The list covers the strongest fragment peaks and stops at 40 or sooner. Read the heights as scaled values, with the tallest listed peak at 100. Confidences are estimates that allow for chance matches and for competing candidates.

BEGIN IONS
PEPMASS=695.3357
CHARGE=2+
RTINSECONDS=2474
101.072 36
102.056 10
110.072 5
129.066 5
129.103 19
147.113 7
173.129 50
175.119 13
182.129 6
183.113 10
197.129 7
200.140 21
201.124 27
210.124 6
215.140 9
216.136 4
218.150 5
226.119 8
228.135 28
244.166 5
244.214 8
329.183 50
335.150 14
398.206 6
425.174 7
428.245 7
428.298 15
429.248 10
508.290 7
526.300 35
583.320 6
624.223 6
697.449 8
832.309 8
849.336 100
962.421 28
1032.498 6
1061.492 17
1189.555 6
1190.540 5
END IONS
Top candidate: TVQVLPQC[Carbamidomethyl]EC[Carbamidomethyl]R [99%]
PTMs: carbamidomethylation on C8 and carbamidomethylation on C10
Monoisotopic mass: 1388.6541 Da
Error: +2.0 ppm
Explained intensity: 70%
Organism: Homo sapiens
Stretches of unproven order: T1-V2, P6-Q7, C8-E9
Assignments: y6 at 849.336, b3 at 329.183, a2 at 173.129, imm Q at 101.072, y7 at 962.421, int VQ at 228.135, b2 at 201.124, int VQ-28 at 200.140, y8 at 1061.492, y2 at 335.150, y1 at 175.119, b2-18 at 183.113, imm E at 102.056, int PQ at 226.119, y6-17 at 832.309, y6^2+ at 425.174, y4 at 624.223, y9 at 1189.555

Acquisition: The sample was taken from Homo sapiens. Sample conditions: material: primary macrophages; treatment: influenza A virus infection (H3N2 Udorn); time: 6 h; extract: phosphopeptide enrichment (iron affinity); method: Q Exactive positive DDA top10 HCD, 110 min gradient. How were the ions fragmented? By HCD.